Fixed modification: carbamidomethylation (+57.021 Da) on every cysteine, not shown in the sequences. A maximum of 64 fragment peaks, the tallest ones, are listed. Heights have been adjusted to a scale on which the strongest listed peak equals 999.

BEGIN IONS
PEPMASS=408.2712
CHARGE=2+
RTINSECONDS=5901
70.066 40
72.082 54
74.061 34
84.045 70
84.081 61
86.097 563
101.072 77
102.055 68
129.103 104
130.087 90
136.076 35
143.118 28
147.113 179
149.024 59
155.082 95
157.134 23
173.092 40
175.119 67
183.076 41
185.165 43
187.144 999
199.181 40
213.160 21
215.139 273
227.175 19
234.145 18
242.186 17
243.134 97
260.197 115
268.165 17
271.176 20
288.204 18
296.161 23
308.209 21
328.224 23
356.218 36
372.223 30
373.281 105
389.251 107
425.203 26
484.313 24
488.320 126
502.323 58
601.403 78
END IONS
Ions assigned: 72.082 = immonium V, 74.061 = a1, 86.097 = immonium L/I, 175.119 = y1, 185.165 = int LV-CO, 187.144 = a2, 199.181 = int LL-CO, 213.160 = int LV, 215.139 = b2, 227.175 = int LL, 271.176 = y2-NH3, 288.204 = y2, 328.224 = b3, 372.223 = y3-NH3, 389.251 = y3, 488.320 = y4, 601.403 = y5
Peptide: TLLVTIR (prob. 99%)
PTMs: none
Formula: C37H70N10O10
Bonds covered: 5 of 6
Protein's organism: Helicobacter pylori

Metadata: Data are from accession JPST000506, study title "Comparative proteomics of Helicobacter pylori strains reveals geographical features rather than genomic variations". Conditions of this sample: organism: Helicobacter pylori. The enzyme used for digestion was trypsin.